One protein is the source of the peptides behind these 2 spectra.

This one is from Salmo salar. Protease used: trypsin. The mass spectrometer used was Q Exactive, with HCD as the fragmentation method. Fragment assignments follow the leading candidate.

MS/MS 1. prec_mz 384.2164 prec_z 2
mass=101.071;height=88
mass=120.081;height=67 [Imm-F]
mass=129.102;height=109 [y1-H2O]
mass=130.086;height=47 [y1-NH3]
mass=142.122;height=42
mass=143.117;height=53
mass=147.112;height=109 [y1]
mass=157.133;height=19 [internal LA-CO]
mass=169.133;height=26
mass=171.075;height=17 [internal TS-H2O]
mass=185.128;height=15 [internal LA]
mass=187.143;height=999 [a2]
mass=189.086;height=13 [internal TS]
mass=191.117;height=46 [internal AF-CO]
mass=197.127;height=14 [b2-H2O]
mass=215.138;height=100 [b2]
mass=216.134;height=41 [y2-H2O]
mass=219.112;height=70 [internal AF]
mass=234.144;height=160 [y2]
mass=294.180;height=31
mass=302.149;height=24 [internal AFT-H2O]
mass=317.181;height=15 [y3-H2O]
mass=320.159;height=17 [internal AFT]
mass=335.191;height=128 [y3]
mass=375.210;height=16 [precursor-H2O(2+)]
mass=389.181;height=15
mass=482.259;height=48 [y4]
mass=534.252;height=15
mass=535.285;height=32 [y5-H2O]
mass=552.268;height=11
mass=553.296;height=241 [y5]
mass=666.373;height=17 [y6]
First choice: TLAFTSK
Reliability: very strong, 99%

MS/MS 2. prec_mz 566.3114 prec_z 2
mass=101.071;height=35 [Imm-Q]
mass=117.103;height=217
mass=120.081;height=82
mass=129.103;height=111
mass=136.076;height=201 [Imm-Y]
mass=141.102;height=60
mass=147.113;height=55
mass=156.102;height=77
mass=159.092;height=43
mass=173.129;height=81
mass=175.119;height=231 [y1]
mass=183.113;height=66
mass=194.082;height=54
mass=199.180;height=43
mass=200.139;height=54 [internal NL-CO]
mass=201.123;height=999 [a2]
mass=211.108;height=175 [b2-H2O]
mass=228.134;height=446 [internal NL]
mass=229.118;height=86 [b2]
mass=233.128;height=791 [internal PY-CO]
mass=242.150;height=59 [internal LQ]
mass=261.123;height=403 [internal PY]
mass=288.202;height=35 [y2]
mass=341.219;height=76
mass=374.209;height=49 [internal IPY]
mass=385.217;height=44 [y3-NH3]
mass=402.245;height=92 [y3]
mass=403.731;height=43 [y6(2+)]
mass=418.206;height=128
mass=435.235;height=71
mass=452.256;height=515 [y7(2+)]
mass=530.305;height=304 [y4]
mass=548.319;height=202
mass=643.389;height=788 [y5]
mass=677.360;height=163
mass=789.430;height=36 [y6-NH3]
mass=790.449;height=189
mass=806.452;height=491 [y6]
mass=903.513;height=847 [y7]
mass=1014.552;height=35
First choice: DIPYLQNLR
Reliability: very strong, 99%

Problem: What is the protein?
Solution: Apolipoprotein B-100 isoform X1 (apobb.1, A0A1S3M8X5).